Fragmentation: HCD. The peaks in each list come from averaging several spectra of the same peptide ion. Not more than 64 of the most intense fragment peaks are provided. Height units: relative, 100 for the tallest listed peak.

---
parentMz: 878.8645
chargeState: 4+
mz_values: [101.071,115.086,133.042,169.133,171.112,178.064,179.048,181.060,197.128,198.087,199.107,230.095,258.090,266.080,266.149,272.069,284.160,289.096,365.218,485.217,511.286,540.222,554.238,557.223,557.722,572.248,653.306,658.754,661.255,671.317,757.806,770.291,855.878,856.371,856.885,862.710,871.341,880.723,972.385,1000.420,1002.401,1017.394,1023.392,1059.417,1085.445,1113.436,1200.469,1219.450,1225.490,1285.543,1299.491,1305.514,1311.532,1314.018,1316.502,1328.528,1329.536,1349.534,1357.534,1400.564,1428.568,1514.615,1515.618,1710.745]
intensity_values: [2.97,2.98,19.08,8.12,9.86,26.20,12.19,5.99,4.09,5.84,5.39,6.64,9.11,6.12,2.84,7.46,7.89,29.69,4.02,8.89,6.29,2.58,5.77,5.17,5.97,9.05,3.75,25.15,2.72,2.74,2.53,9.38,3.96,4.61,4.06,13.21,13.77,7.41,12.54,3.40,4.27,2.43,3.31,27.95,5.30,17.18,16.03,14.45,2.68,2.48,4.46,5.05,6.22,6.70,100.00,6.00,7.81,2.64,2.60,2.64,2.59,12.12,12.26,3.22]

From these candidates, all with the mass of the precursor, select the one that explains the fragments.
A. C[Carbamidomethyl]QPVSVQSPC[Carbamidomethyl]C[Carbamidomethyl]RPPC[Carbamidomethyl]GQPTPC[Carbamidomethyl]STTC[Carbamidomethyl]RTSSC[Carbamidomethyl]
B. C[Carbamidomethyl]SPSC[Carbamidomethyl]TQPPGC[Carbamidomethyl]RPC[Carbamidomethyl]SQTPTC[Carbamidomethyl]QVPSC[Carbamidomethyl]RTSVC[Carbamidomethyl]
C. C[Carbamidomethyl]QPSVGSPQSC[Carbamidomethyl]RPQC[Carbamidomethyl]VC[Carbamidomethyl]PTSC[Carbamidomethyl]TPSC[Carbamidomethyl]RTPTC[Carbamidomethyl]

Pick A, C[Carbamidomethyl]QPVSVQSPC[Carbamidomethyl]C[Carbamidomethyl]RPPC[Carbamidomethyl]GQPTPC[Carbamidomethyl]STTC[Carbamidomethyl]RTSSC[Carbamidomethyl]. Matches (b and y ions) = 16 for A, 1 for B and 6 for C.

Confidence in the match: secure, 99%
Fragment assignments: y1+ at 179.048; y2+ at 266.080; y6+ at 770.291; y7+ at 871.341; y8+ at 972.385; y9+ at 1059.417; y10+ at 1219.450; y11+ at 1316.502; y11++ at 658.754; y13++ at 757.806; y22++ at 1314.018; y23++ at 1357.534; b2+ at 289.096; b4+ at 485.217; b5+ at 572.248; b6+ at 671.317; y22-NH3++ at 1305.514; b2-NH3+ at 272.069; b5-H2O+ at 554.238; b6-H2O+ at 653.306; a1+ at 133.042; internal-PV-CO at 169.133; internal-PT-CO at 171.112; internal-PV at 197.128; internal-PT at 199.107; internal-PC[Carbamidomethyl]-CO at 230.095; internal-PC[Carbamidomethyl] at 258.090; internal-PVS-H2O at 266.149; internal-PVS at 284.160; internal-PVSVQ at 511.286; internal-PPC[Carbamidomethyl]GQ at 540.222; imm(Q) at 101.071